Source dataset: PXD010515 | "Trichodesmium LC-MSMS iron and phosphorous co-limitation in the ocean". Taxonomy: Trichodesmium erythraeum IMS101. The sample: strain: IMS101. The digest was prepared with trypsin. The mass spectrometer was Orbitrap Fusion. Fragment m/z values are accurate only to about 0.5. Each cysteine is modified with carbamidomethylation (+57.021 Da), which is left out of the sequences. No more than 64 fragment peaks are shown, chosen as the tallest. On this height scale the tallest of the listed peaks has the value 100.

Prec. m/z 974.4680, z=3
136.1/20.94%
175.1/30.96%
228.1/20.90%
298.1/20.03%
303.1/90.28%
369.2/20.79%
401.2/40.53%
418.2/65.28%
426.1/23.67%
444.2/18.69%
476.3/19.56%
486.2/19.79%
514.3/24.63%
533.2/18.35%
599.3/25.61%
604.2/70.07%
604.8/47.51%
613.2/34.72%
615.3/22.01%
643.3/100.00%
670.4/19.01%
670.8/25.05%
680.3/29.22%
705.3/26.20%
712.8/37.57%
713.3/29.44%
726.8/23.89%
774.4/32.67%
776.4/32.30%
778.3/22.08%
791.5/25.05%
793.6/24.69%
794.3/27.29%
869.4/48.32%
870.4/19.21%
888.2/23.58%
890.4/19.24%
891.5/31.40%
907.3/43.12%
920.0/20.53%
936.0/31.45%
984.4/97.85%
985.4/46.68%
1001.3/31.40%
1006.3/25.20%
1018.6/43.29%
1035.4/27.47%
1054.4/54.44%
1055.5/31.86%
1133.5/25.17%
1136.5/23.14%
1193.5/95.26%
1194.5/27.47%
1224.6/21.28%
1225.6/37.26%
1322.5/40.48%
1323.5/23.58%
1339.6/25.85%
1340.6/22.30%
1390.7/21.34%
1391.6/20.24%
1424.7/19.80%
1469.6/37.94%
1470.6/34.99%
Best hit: LRDEEPEDKLNIFEGTQLNFDN(+0.98)GAR (very strong)
Molecular formula: C125H193N35O46; Precursor mass error: -0.6 ppm; Backbone bonds with an ion: 19 of 24; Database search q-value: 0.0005; Organism: Trichodesmium erythraeum; Order taken from the database: L1-R2, D3-E4, P6-E7, K9-L10, G23-A24
Interpreted peaks:
* 136.1 = b2^2
* 175.1 = y1
* 228.1 = y2-H2O
* 303.1 = y3
* 418.2 = y4
* 486.2 = a4
* 514.3 = b4
* 533.2 = y5
* 613.2 = b10^2
* 615.3 = a5
* 643.3 = b5
* 670.4 = b11^2
* 680.3 = y6
* 794.3 = y7
* 869.4 = b7
* 870.4 = b7 M+1
* 890.4 = y8-NH3
* 907.3 = y8
* 984.4 = b8
* 985.4 = b8 M+1
* 1035.4 = y9
* 1136.5 = y10
* 1193.5 = y11
* 1194.5 = y11 M+1
* 1225.6 = b10
* 1322.5 = y12
* 1323.5 = y12 M+1
* 1339.6 = b11
* 1340.6 = b11 M+1
* 1469.6 = y13
* 1470.6 = y13 M+1